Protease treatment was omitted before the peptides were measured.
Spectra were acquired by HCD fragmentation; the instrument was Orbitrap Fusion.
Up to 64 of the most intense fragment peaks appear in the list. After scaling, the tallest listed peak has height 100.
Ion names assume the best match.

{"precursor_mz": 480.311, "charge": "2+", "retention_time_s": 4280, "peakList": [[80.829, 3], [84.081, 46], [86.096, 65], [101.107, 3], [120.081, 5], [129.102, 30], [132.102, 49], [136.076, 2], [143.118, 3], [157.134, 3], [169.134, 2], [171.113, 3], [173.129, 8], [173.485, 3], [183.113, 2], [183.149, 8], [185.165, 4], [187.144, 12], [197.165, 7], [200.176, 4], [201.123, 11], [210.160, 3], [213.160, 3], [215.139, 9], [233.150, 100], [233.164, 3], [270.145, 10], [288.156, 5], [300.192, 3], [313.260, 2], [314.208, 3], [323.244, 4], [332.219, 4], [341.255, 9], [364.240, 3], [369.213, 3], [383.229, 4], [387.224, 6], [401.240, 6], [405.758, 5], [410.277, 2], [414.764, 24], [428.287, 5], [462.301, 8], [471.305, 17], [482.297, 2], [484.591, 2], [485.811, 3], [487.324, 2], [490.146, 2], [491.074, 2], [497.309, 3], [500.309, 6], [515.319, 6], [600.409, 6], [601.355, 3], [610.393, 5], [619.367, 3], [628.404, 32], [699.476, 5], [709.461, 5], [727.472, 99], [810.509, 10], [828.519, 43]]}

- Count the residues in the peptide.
  9 residues in total.

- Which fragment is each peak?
  132.102 (y1 +L) | 233.150 (y2 +T) | 332.219 (y3 +V) | 619.367 (y6 +SSL) | 341.255 (b3 +KVL) | 428.287 (b4 +S) | 515.319 (b5 +S) | 628.404 (b6 +L) | 727.472 (b7 +V) | 364.240 (b7^2) | 828.519 (b8 +T) | 414.764 (b8^2) | 215.139 (y2-H2O) | 314.208 (y3-H2O) | 601.355 (y6-H2O) | 210.160 (b2-H2O) | 323.244 (b3-H2O) | 410.277 (b4-H2O) | 497.309 (b5-H2O) | 610.393 (b6-H2O) | 709.461 (b7-H2O) | 810.509 (b8-H2O) | 405.758 (b8-H2O^2) | 101.107 (a1) | 200.176 (a2) | 313.260 (a3) | 487.324 (a5) | 600.409 (a6) | 699.476 (a7) | 471.305 (prec-H2O^2) | 173.129 (internal LS-CO) | 183.113 (internal LS-H2O) | 185.165 (internal VL-CO) | 201.123 (internal LS) | 213.160 (internal VL) | 270.145 (internal LSS-H2O) | 288.156 (internal LSS) | 300.192 (internal VLS) | 387.224 (internal VLSS) | 401.240 (internal LSSL) | 84.081 (immonium K-NH3) | 86.096 (immonium L/I)

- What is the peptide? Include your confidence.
  KVLSSLVTL (very high)

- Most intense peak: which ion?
  m/z 233.150 = y2; the last 2 residues (TL), charge 1+.